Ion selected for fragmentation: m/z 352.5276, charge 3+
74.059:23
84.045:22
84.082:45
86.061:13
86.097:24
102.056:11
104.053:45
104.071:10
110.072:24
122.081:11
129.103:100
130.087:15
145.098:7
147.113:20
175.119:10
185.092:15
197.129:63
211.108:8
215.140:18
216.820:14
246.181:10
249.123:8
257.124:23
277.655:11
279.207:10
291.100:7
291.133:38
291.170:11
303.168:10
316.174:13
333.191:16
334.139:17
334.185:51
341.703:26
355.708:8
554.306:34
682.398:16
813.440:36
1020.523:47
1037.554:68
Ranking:
* EIMKGNHVK (0.99)
Modifications: none | Elemental formula: C45H78N14O13S | Explained intensity: 52% | Cleavages seen: 5 of 8 | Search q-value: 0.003 | Source protein: Fibroblast growth factor 13 (FGF13, Q92913) | Protein positions: 178-186 | Taxon: Homo sapiens | Precursor neutral mass: 1054.561 Da | Order not fixed by the main ion series: E1-I2, G5-H7
Interpreted peaks: y1++ at 74.059, immonium E-H2O at 84.045, immonium K-NH3 at 84.082, immonium L/I at 86.097, a1+ at 102.056, immonium M at 104.053, immonium H at 110.072, y1-H2O+ at 129.103, y1-NH3+ at 130.087, y1+ at 147.113, a2+ at 215.140, y2+ at 246.181, y5++ at 277.655, y6-NH3++ at 333.191, y6++ at 341.703, y5+ at 554.306, y6+ at 682.398, y7+ at 813.440

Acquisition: The sample is from Homo sapiens. The peptides were analyzed without enzymatic digestion. Analysis was carried out on orbitrap.